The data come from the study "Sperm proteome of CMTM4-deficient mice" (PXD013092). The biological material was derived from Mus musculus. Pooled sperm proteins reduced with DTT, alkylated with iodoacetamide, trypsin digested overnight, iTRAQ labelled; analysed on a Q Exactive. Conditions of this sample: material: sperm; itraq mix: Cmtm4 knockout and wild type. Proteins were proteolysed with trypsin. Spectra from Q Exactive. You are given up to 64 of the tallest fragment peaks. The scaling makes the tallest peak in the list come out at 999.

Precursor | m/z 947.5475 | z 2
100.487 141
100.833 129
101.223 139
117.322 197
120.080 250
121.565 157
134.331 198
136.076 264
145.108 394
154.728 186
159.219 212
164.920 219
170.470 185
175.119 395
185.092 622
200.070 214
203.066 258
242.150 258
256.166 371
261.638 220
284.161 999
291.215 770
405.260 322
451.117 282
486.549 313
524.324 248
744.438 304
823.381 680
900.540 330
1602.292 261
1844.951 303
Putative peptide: [+42.0106]-AAVLQQVLERPELNK[+144.1021] (90%)
Molecular formula: C81[13C]3H144N23[15N]O25
Calculated mass: 1893.0805 Da
Precursor mass error: -0.1 ppm
Explained intensity: 42%
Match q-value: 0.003
Protein match: Nucleoprotein TPR (Tpr, F6ZDS4)
Protein positions: 76-90
Measured neutral mass: 1893.080 Da
Order not shown by the fragments: A1-A2, L4-E9, P11-L13
Peak labels: 291.215 -> y1 +K[+144.1021]; 405.260 -> y2 +N; 744.438 -> y5 +PEL; 900.540 -> y6 +R; 185.092 -> b2 +[+42.0106]-AA; 284.161 -> b3 +V; 256.166 -> a3; 145.108 -> whole tag